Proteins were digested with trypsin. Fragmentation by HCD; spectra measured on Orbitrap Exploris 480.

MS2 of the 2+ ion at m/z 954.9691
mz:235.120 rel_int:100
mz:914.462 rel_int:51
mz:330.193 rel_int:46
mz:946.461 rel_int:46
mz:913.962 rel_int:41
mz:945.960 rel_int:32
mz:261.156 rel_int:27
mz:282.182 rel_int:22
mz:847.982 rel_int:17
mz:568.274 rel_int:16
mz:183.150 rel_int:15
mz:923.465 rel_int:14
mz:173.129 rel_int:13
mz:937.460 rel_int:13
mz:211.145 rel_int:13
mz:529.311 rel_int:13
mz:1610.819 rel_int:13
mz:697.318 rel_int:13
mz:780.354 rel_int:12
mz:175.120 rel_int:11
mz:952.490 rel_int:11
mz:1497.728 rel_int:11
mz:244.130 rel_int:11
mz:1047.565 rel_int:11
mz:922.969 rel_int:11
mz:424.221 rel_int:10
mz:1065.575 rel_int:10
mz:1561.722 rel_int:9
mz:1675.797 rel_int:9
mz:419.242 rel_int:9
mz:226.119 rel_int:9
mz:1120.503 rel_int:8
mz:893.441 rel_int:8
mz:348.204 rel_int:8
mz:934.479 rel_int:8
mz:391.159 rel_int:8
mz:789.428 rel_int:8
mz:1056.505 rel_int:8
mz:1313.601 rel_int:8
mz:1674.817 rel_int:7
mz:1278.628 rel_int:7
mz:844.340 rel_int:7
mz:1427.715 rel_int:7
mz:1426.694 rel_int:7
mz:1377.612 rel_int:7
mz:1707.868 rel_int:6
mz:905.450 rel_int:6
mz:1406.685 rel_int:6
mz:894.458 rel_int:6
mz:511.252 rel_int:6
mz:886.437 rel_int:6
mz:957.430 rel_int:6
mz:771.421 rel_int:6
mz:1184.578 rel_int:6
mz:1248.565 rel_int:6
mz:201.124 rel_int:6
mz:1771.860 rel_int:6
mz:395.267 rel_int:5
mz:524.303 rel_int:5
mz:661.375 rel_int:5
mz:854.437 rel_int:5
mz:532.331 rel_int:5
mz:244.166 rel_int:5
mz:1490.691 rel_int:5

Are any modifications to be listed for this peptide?
Yes, it carries oxidation on M10.

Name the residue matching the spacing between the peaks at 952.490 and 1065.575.
Gap 113.085: leucine or isoleucine (L/I), residue mass 113.084.

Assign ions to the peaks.
261.156,y2
424.221,y3
511.252,y4
568.274,y5
697.318,y6
957.430,y8
1120.503,y9
1248.565,y10
1377.612,y11
1490.691,y12
1561.722,y13
1674.817,y14
1771.860,y15
886.437,y15++
235.120,b2
348.204,b3
419.242,b4
532.331,b5
661.375,b6
789.428,b7
952.490,b8
1065.575,b9
244.130,y2-NH3
780.354,y7-CH4SO
893.441,y8-CH4SO
1056.505,y9-CH4SO
1313.601,y11-CH4SO
1426.694,y12-CH4SO
1497.728,y13-CH4SO
1610.819,y14-CH4SO
1707.868,y15-CH4SO
854.437,y15-CH4SO++
330.193,b3-H2O
771.421,b7-H2O
934.479,b8-H2O
1047.565,b9-H2O
922.969,parent-CH4SO++
945.960,parent-H2O++
946.461,parent-NH3++
183.150,PL-CO internal
211.145,PL internal
282.182,PLA internal
395.267,PLAL internal
923.465,parent-CH4SO++ M+1

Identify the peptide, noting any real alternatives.
HPLALEQYLM[Oxidation]EGSYNK
Reliability: 0.90

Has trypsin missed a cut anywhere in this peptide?
No.